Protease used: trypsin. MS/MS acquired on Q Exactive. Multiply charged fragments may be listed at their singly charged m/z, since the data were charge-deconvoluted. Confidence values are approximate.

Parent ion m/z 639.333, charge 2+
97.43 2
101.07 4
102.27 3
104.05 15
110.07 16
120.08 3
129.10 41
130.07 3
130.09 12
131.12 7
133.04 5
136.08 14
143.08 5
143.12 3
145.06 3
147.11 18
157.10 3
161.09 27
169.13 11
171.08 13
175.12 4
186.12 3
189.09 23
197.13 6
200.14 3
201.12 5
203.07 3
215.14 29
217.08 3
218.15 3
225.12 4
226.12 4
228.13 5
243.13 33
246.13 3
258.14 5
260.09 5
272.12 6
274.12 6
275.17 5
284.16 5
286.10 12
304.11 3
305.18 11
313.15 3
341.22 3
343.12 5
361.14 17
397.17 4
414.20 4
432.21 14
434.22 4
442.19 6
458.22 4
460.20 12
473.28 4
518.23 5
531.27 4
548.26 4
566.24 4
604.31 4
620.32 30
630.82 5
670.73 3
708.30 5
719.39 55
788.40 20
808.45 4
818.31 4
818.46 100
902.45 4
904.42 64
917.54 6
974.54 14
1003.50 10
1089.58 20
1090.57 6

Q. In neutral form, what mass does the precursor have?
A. Result 1276.651 Da; calc: (m/z − 1.00728) × 2.

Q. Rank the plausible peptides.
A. TSDGVVVSVESAK
ID confidence: near certain, 99%

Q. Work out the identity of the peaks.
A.
mz,ion
147.11,y1+
218.15,y2+
305.18,y3+
434.22,y4+
620.32,y6+
719.39,y7+
818.46,y8+
917.54,y9+
974.54,y10+
1089.58,y11+
189.09,b2+
304.11,b3+
361.14,b4+
460.20,b5+
129.10,y1-H2O+
130.09,y1-NH3+
200.14,y2-H2O+
201.12,y2-NH3+
171.08,b2-H2O+
286.10,b3-H2O+
343.12,b4-H2O+
442.19,b5-H2O+
161.09,a2+
432.21,a5+
630.82,precursor-NH3++
157.10,internal GV
203.07,internal SD
217.08,internal ES
260.09,internal SDG
272.12,internal DGV